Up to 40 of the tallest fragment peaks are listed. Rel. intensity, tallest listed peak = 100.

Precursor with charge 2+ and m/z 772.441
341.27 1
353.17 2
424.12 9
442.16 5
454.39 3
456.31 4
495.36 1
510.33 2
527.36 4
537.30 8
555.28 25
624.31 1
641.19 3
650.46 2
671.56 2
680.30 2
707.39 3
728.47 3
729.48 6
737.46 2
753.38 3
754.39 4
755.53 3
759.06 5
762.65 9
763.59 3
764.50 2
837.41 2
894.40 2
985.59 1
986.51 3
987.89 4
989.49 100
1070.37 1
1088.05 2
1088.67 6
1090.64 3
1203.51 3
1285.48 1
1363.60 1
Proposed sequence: AISALVPQGGPVLC(+57.02)R(+6.02)
Assignment confidence: confident, 99%
Calculated monoisotopic mass: 1542.8648 Da; Backbone bonds with an ion: 7 of 14; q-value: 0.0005; From protein: Metastasis-associated protein MTA1 (Mta1, Q8K4B0); Protein positions: 268-282; Taxon: Mus musculus; Neutral mass: 1542.867 Da; Residues the ladder does not order: A1-I2, S3-L5, P7-G9, P11-V12, C14-R15
Peak labels:
  341.27 y(2)
  454.39 y(3)
  456.31 b(5)
  527.36 a(6)
  537.30 b(6)-H2O
  555.28 b(6)
  650.46 y(5)
  680.30 y(13)(2+)
  707.39 y(6)
  762.65 b(8)-H2O
  837.41 b(9)
  989.49 y(9)
  1088.67 y(10)
  1090.64 b(12)

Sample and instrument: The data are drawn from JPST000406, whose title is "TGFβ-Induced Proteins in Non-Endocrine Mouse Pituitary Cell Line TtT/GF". Origin (species): Mus musculus. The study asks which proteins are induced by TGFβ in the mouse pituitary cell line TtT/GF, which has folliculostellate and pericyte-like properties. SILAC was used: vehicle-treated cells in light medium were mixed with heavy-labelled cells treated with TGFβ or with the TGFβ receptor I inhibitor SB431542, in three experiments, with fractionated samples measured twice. Experimental condition: strain: TtT/GF; material: cultured cells; silac mix: vehicle (light) and TGFβ (heavy); fraction: fraction 24. Protease: trypsin. The mass spectrometer used for acquisition was LTQ Orbitrap. Fragments were measured at unit resolution, so match them within 0.5 m/z.